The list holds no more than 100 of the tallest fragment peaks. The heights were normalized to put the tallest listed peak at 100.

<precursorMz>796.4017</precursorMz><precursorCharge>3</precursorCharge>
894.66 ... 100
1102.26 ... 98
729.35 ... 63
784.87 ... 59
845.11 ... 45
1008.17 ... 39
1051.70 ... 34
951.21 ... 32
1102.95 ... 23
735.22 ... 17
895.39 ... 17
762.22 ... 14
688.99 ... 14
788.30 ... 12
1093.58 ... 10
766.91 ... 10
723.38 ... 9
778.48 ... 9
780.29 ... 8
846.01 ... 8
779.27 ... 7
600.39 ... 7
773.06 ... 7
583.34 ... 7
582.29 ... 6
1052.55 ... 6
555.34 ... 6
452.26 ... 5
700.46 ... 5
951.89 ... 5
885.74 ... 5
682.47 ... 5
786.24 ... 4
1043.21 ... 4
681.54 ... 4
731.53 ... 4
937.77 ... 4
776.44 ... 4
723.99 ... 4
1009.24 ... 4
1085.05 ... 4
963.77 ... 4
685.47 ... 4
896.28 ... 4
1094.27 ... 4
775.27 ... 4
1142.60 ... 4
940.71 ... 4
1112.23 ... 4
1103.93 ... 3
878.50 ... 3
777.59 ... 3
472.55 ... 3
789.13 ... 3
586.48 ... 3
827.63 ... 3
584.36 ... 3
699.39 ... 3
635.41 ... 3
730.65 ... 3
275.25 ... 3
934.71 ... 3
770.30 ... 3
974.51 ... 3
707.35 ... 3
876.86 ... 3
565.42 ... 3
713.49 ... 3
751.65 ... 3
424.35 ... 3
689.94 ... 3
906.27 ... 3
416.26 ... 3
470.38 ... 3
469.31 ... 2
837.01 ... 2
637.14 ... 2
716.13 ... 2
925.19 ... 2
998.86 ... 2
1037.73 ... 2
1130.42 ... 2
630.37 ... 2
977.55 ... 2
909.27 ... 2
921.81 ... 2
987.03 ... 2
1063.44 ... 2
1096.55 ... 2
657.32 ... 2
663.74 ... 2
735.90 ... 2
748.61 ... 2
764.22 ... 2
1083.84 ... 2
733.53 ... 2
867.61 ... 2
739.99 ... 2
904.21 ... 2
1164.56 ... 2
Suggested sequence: ALTSNIVLNSDYSNFLMNDKK
Estimated probability: 0.99
Modifications: none
Calculated monoisotopic mass: 2386.1839 Da
Intensity explained: 48%
Bond coverage: 11 of 20
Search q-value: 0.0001
Fragment matches:
* 275.25 = y2
* 635.41 = y5
* 895.39 = y7
* 1096.55 = y9
* 788.30 = y13^2
* 845.11 = y14^2
* 894.66 = y15^2
* 951.21 = y16^2
* 1008.17 = y17^2
* 1051.70 = y18^2
* 1102.26 = y19^2
* 735.22 = y19^3
* 600.39 = b6
* 699.39 = b7
* 766.91 = y20-H2O^3
* 896.28 = y7 iso1

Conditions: The study's record names Bathymodiolus thermophilus and Bathymodiolus azoricus. Recorded for this sample: material: gill tissue. Proteins were cut into peptides with trypsin. Fragment m/z values are accurate only to about 0.5.